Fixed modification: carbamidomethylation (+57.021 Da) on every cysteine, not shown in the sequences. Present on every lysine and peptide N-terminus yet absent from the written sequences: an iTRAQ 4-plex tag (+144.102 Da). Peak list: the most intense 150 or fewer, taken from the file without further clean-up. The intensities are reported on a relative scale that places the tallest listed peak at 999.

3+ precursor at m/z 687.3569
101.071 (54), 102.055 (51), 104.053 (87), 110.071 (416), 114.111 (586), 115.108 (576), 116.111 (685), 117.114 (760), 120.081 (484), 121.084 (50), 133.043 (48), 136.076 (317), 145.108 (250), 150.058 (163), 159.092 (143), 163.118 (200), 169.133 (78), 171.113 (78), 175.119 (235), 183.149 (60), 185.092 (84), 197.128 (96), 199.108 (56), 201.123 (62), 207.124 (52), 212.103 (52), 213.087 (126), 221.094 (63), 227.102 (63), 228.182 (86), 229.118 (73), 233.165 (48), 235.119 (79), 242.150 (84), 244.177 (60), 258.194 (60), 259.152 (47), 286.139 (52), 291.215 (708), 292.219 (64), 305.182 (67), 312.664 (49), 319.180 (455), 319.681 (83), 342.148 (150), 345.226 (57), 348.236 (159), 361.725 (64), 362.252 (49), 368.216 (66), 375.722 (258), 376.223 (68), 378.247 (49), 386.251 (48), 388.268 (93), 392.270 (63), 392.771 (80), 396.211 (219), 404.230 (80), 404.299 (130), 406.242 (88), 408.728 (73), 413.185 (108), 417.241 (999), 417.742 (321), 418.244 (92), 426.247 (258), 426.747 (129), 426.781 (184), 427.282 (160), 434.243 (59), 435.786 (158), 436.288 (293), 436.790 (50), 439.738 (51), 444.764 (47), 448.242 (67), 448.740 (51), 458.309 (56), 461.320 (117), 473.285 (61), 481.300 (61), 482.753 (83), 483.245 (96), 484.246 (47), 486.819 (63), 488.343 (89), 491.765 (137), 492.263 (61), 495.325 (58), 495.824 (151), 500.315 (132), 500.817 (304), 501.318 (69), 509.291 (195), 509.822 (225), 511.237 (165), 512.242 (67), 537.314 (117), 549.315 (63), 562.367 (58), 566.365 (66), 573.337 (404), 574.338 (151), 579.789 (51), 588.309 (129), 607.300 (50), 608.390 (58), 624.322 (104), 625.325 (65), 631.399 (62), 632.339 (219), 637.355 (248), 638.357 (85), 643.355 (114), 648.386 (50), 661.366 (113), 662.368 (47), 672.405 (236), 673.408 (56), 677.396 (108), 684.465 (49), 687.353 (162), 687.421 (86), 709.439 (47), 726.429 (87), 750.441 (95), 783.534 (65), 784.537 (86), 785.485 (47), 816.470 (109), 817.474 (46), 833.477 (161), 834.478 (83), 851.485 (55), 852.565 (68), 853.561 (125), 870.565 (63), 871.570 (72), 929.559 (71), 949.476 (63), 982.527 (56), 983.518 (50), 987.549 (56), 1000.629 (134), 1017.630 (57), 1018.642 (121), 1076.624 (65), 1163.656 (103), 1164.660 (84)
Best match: SLLDVISDPDAGTPEDK
Match probability: 90%
Formula: C83[13C]6H146N20[15N]2O33 | Calculated monoisotopic mass: 2059.0565 Da | Precursor error: -3.7 ppm | Matched intensity: 25% | Bonds covered: 9 of 16 | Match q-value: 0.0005 | Source protein: Sec1 family domain-containing protein 1 (Scfd1, Q8BRF7) | Location: 434-450 | Protein's organism: Mus musculus | Order not shown by the fragments: S1-L2, S7-D8, P9-T13, P14-E15
What each peak is: 102.06 imm. E; 114.11 tag reporter; 115.11 tag reporter; 116.11 tag reporter; 117.11 tag reporter; 145.11 whole tag; 291.22 y(1); 292.22 y(1) isotope; 345.23 b(2); 406.24 y(2); 458.31 b(3); 573.34 b(4); 574.34 b(4) isotope; 632.34 y(4); 672.41 b(5); 673.41 b(5) isotope; 785.49 b(6); 987.55 b(8)

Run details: Derived from Mus musculus. Peptides were generated by digestion with trypsin. The mass spectrometer was Q Exactive.